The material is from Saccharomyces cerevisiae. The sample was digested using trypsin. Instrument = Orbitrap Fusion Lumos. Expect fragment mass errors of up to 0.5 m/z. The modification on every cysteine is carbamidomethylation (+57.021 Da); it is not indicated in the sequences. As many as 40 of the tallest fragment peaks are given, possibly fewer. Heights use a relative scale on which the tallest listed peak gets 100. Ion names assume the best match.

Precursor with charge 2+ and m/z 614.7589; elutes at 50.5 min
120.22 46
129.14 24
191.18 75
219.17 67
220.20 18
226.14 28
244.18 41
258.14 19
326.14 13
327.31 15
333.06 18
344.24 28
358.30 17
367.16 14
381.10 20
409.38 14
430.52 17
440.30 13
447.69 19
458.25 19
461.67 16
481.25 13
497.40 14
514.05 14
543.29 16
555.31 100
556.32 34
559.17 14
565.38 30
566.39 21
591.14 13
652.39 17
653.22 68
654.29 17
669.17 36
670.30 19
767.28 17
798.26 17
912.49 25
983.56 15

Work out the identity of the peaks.
129.14 → y1-H2O
191.18 → a2
219.17 → b2
258.14 → y2-NH3
327.31 → y5^2
333.06 → b3
344.24 → y3-H3PO4
458.25 → y4-H3PO4
555.31 → y5-H3PO4
559.17 → b5-NH3
653.22 → y5
654.29 → y5+i
669.17 → y6-H3PO4
670.30 → y6-H3PO4+i
767.28 → y6
798.26 → y7-H3PO4
912.49 → y8-H3PO4
983.56 → y9-H3PO4

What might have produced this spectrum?
#1 FANENPNS(ph)QK	0.99

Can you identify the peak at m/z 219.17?
m/z 219.17, ion b2, the first 2 residues (FA), charge 1+.

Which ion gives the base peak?
m/z 555.31 is labelled y5-H3PO4, which refers to the last 5 residues (PNSQK), charge 1+ after loss of phosphoric acid.

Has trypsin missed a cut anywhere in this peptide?
Count: 0.

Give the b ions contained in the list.
b2 and b3.